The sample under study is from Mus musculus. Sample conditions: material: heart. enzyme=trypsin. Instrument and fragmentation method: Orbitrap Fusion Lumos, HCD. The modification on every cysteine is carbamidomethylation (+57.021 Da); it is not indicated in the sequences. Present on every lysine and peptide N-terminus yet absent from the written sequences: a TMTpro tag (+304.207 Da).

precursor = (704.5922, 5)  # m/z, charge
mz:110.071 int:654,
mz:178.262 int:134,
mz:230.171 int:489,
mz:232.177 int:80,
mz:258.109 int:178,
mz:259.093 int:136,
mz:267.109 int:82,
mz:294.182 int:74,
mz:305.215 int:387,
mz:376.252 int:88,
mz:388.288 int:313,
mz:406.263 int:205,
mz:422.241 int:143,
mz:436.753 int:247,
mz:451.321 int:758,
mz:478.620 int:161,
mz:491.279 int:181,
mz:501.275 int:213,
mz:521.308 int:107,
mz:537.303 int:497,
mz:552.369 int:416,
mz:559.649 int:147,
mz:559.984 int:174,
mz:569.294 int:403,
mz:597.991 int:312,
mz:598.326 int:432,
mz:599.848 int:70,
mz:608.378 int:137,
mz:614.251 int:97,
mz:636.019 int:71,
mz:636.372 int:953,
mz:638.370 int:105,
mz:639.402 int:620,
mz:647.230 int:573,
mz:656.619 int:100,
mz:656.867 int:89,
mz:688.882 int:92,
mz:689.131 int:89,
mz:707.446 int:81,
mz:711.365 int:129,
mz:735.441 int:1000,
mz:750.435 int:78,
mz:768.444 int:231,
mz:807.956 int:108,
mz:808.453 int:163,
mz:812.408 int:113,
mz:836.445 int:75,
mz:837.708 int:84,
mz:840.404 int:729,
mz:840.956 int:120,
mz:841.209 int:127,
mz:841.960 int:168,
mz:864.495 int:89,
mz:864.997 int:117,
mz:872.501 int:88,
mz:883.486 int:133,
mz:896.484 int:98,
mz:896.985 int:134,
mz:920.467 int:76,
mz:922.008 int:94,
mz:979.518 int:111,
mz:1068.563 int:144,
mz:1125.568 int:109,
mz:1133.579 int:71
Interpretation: TMVVHEKQDDLGKGGNEESTK
Confidence: very high, 99%
Theoretical neutral mass: 3517.9193 Da; Precursor error: +1.5 ppm; Intensity explained: 63%; Bonds covered: 16 of 20; Measured neutral mass: 3517.925 Da; Stretches of unproven order: G12-K13, G14-E17
Fragment matches:
- 110.07: imm H
- 259.09: int EE
- 267.11: int HE
- 305.22: intact tag
- 406.26: b1
- 436.75: b5^2+
- 451.32: y1
- 478.62: b7^3+
- 501.28: b6^2+
- 521.31: b8^3+
- 537.30: b2
- 552.37: y2
- 559.65: b9^3+
- 559.98: b9^3+ 13C
- 597.99: b10^3+
- 598.33: b10^3+ 13C
- 608.38: a3
- 636.37: b3
- 639.40: y3
- 707.45: a4
- 735.44: b4
- 750.44: y4-H2O
- 768.44: y4
- 807.96: y10^2+
- 808.45: y10^2+ 13C
- 864.50: y11^2+
- 865.00: y11^2+ 13C
- 872.50: b5
- 896.48: b10^2+
- 896.99: b10^2+ 13C
- 922.01: y12^2+
- 979.52: y13^2+
- 1125.57: y8